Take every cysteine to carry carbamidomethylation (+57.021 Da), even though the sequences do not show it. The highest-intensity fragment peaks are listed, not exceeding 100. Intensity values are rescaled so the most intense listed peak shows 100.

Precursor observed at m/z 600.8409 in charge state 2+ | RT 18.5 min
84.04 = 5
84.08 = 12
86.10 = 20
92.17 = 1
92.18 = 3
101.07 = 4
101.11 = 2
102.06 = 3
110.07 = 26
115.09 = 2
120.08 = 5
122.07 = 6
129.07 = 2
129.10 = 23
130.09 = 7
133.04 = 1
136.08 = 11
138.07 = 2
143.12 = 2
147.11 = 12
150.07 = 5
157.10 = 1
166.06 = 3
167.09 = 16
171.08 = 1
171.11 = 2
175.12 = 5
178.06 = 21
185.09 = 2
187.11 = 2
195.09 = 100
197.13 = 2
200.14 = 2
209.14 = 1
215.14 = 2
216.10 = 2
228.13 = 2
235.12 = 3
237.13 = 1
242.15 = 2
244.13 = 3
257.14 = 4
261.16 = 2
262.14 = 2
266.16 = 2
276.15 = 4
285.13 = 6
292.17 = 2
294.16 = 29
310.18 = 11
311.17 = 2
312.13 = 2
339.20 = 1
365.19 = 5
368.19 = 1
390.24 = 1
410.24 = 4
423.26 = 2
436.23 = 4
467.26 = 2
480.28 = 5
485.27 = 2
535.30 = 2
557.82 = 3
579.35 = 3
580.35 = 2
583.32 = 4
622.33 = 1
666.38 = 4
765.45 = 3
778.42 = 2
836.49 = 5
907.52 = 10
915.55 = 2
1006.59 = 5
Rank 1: GHVAAVSVGIYK
Confidence: 99%
PTMs: none; Molecular formula: C55H89N15O15; Calculated mass: 1199.6663 Da; Mass error: +0.8 ppm; Intensity explained: 73%; Protein match: Ribonuclease PH (rph, B6EPI9); Residues: 157-168; Taxon: Aliivibrio salmonicida
Peak annotations: y1 147.11, y2 310.18, y3 423.26, y4 480.28, y5 579.35, y6 666.38, y7 765.45, y8 836.49, y9 907.52, y10 1006.59, b2 195.09, b3 294.16, b4 365.19, b5 436.23, b6 535.30, b7 622.33, b9 778.42, y1-H2O 129.10, y1-NH3 130.09, y2-H2O 292.17, b3-H2O 276.15, a2 167.09, a3 266.16, internal VA-CO 143.12, internal VG 157.10, internal VA 171.11, internal VS 187.11, internal HV-CO 209.14, internal HV 237.13, internal VAA 242.15, internal SVG 244.13, immonium K-NH3 84.08, immonium L/I 86.10, immonium K 101.11, immonium H 110.07, immonium Y 136.08

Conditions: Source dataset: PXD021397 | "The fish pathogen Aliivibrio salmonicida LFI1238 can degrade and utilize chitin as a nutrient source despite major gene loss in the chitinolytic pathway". Sample species: Aliivibrio salmonicida LFI1238. Sample conditions: strain: LFI1238; medium: minimal medium with 1% beta-chitin as sole carbon source; time: mid-exponential phase. Proteolysis: trypsin. How were the spectra acquired? On Q Exactive, using HCD.